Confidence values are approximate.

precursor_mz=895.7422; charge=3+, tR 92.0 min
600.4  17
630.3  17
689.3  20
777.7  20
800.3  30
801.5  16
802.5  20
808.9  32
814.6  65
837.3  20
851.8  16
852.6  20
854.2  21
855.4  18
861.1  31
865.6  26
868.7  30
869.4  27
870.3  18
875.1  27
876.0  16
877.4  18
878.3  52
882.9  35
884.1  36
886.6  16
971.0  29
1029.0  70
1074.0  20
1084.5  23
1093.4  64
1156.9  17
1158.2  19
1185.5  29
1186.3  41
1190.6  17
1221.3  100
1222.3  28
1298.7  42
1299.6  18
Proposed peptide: LMAGQEDSNGC(cam)INYEAFVKHIMAS (probable, 90%)
Mods: carbamidomethylation on C11 | Chemical formula: C114H177N31O38S3 | Monoisotopic mass: 2684.2033 Da | Intensity explained: 35% | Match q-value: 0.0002 | Protein match: Myosin light chain 3 (Myl3, P09542) | Residues: 181-204 | Organism: Mus musculus
Labelled peaks: b6 = 630.3 | b14^2 = 777.7 | y22^3 = 814.6 | b22^3 = 837.3 | b23^3 = 861.1 | b16^2 = 877.4 | y17^2 = 971.0 | y19^2 = 1093.4 | y20^2 = 1156.9 | y21^2 = 1185.5 | y22^2 = 1221.3

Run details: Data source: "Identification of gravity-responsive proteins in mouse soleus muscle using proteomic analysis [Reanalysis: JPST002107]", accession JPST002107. Species sampled: Mus musculus. Proteomic study of mouse soleus muscle under altered gravity (spaceflight, hypergravity and hindlimb unloading) to find gravity-responsive proteins linked to muscle and bone loss. Muscles from male C57BL/6J mice were analysed against matched controls, and soluble and insoluble protein fractions appear to have been measured separately. Protein cleavage by trypsin. Spectrometer: LTQ Orbitrap Elite. Fragment masses are of low resolution, good to about 0.5 m/z.